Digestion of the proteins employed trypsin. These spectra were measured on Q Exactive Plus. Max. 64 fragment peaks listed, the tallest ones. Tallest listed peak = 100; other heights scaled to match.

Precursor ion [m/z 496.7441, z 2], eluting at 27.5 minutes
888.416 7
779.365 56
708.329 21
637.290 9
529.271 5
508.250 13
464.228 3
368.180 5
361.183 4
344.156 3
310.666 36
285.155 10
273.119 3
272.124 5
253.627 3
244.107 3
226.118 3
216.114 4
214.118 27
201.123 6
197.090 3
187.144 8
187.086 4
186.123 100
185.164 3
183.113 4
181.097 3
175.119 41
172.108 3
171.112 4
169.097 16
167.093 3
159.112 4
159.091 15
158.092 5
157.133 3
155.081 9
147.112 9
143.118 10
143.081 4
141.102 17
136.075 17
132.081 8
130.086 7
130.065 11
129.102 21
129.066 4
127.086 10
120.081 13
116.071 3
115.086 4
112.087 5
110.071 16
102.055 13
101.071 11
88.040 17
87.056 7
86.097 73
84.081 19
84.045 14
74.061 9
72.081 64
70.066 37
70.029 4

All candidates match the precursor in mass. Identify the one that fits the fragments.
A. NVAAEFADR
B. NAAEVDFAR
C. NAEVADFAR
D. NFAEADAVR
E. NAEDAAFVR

Answer: A

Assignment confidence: firm, 99%
Fragment assignments: V immonium (72.081), E-H2O immonium (84.045), a1 (87.056), D immonium (88.040), E immonium (102.055), R-NH3 immonium (112.087), internal-AA-CO (115.086), F immonium (120.081), internal-AA (143.081), internal-VA-CO (143.118), y1-NH3 (158.092), internal-VA (171.112), y1 (175.119), a2 (186.123), b2-NH3 (197.090), b2 (214.118), internal-AAE (272.124), y2-NH3 (273.119), b3 (285.155), y3-NH3 (344.156), y3 (361.183), y4 (508.250), y5 (637.290), y6 (708.329), y7 (779.365)